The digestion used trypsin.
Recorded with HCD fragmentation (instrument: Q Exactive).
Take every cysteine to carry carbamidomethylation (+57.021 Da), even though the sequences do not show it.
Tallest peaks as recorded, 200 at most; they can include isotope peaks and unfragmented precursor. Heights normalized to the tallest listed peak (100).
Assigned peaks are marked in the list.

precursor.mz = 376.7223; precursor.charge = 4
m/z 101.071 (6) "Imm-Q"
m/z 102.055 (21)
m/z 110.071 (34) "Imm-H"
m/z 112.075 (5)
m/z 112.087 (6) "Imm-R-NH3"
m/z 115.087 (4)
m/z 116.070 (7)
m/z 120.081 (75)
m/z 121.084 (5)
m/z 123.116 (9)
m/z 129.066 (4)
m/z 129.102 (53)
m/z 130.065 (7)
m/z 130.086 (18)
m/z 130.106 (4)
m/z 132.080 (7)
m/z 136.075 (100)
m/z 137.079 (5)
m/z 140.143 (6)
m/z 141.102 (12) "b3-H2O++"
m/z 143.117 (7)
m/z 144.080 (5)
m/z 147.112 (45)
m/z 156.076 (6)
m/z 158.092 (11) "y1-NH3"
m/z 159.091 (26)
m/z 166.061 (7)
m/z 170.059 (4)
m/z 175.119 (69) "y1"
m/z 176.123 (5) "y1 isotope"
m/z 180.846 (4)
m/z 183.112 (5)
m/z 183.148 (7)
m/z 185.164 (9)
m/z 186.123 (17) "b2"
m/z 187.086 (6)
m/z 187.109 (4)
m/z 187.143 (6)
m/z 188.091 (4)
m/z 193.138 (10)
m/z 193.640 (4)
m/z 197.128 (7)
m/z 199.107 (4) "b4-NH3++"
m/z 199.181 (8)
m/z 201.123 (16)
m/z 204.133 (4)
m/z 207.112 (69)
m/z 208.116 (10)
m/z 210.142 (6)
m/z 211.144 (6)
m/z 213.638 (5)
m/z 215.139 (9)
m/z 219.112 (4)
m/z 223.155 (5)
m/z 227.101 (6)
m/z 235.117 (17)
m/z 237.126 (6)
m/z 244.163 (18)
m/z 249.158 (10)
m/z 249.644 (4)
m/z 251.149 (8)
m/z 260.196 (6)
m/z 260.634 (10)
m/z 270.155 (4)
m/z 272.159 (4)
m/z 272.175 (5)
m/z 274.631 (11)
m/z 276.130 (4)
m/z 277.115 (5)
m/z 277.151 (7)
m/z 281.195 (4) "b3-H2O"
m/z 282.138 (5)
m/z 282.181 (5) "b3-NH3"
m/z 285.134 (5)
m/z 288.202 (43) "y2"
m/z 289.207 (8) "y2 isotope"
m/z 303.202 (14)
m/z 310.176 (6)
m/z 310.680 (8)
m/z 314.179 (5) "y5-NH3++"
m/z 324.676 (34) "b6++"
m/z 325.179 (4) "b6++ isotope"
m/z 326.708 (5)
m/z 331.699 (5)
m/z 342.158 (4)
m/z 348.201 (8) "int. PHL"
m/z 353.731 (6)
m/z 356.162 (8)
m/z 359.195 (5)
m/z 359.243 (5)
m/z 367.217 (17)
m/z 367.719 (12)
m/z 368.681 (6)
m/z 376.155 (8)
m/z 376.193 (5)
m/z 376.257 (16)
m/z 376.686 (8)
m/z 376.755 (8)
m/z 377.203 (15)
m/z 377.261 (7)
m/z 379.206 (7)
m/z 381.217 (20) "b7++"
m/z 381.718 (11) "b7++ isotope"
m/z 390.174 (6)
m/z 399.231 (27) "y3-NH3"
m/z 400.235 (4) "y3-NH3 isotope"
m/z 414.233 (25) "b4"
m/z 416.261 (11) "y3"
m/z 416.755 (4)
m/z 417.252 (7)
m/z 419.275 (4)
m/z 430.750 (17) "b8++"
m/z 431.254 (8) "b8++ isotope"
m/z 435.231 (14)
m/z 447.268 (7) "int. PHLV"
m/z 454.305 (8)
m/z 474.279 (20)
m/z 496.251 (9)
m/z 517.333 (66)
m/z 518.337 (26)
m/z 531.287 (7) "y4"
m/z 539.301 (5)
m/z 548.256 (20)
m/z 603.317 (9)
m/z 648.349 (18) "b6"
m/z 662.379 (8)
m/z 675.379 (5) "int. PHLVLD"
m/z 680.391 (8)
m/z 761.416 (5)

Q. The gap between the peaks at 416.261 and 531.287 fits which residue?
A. Gap of 115.026 observed, consistent with residue mass 115.027 for aspartate (D).

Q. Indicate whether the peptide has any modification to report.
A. No, nothing to report.

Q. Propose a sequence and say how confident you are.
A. GKLDPHLVLDQLR (0.99)

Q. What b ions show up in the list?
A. b2, b4, b6, b7 and b8.